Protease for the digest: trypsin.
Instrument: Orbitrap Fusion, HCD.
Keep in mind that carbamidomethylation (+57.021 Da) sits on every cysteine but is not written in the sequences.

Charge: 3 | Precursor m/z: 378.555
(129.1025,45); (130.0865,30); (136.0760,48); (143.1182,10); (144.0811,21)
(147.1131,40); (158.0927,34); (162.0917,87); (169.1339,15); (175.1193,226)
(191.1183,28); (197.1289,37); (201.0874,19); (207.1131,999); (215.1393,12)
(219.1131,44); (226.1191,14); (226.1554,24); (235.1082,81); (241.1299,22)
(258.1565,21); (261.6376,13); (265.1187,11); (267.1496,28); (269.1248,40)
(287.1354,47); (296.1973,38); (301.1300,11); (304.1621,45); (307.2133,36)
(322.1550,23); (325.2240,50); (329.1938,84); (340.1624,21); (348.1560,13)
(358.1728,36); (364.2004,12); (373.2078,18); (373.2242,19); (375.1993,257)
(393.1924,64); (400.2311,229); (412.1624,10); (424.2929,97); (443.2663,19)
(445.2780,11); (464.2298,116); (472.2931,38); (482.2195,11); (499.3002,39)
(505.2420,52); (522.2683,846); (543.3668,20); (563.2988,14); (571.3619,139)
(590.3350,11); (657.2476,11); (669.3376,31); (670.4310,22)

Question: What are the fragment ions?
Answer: y1-NH3 at 158.0927 | y1 at 175.1193 | b2 at 226.1554 | y2-CH4SO at 258.1565 | b3-H2O at 307.2133 | y2 at 322.1550 | b3 at 325.2240 | y3-CH4SO at 329.1938 | y3 at 393.1924 | y4-CH4SO at 400.2311 | b4 at 424.2929 | y4 at 464.2298 | y5-CH4SO at 499.3002 | a5 at 543.3668 | y5 at 563.2988 | b5 at 571.3619 | b6 at 670.4310

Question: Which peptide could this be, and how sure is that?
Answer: KPVVFVAAM[+15.9949]R
Reliability: confident, 99%

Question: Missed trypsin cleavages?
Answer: None were missed.

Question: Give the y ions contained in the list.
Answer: y1, y2, y3, y4 and y5.

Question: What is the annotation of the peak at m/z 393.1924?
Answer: What appears at m/z 393.1924 is y3, namely the last 3 residues (AMR), charge 1+.